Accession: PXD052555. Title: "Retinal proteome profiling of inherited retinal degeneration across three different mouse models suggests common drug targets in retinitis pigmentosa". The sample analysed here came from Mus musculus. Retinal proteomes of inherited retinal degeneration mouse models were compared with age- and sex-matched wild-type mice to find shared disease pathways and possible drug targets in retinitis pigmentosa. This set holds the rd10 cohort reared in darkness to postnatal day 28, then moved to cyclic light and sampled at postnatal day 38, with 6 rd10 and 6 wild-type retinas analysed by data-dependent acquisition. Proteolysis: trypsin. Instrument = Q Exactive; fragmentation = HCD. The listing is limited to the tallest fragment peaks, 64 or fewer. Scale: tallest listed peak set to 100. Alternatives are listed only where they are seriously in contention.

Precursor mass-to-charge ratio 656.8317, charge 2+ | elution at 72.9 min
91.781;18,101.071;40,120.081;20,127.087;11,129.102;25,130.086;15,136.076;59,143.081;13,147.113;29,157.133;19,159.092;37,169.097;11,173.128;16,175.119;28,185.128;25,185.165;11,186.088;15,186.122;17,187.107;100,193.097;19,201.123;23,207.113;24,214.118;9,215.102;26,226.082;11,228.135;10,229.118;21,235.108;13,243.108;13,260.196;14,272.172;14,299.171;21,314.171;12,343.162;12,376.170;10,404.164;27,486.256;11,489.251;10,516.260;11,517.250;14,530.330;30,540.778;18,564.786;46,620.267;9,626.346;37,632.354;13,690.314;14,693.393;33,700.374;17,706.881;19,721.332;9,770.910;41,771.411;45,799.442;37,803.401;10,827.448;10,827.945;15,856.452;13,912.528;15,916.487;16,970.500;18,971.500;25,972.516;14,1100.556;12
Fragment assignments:
m/z 147.113: y1 +K
m/z 260.196: y2 +L
m/z 530.330: y5 +GNV
m/z 693.393: y6 +Y
m/z 856.452: y7 +Y
m/z 970.500: y8 +N
m/z 215.102: b2 +DV
m/z 343.162: b3 +Q
m/z 620.267: b5 +NY
m/z 129.102: y1-H2O
m/z 130.086: y1-NH3
m/z 187.107: a2
m/z 101.071: imm Q
m/z 136.076: imm Y
Peptide: DVQNYYGNVLK [99%]
Modifications: none; Formula: C59H89N15O19; Calculated mass: 1311.6459 Da; Precursor error: +2.2 ppm; Explained intensity: 31%; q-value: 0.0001; Protein: Arsenite methyltransferase (As3mt, Q91WU5); Residues: 13-23; Organism: Mus musculus; Measured neutral mass: 1311.649 Da; Residues whose order the peaks leave open: D1-V2, G7-V9